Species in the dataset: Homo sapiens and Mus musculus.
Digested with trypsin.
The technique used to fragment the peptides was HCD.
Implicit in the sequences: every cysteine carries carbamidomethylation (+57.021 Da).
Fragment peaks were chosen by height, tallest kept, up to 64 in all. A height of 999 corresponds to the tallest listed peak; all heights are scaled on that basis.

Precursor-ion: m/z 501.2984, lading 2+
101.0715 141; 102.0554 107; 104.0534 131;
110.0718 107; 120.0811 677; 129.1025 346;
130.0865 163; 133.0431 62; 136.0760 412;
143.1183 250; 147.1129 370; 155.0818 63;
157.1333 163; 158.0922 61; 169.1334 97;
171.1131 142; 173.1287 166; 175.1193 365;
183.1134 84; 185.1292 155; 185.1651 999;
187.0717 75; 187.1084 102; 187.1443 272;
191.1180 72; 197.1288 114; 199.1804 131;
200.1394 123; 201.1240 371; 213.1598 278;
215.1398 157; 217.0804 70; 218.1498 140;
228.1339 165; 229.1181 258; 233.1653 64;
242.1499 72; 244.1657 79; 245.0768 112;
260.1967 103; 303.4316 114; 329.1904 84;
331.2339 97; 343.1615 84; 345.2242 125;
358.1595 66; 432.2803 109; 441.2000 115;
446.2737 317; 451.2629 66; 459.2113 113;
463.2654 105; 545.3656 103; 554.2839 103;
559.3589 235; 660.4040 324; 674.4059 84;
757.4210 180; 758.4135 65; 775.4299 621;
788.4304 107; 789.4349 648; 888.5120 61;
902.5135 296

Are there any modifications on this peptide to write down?
Modifications to report: none.

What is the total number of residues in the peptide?
9 residues in total.

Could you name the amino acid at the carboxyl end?
Lysine, K.

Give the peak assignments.
ion	m/z
y1 +K	147.1129
y2 +A	218.1498
y3 +L	331.2339
y4 +T	432.2803
y5 +L	545.3656
y6 +E	674.4059
y7 +D	789.4349
y8 +L	902.5135
b2 +VL	213.1598
y1-H2O	129.1025
y1-NH3	130.0865
y2-H2O	200.1394
y2-NH3	201.1240
y6-NH3 2+	329.1904
a2	185.1651
internal LDE	358.1595
internal DELT	459.2113
Imm-E	102.0554

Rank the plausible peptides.
VLDELTLAK
Match confidence: almost certain

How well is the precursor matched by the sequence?
The m/z should be 501.2975 in theory, so the error is +1.8 ppm.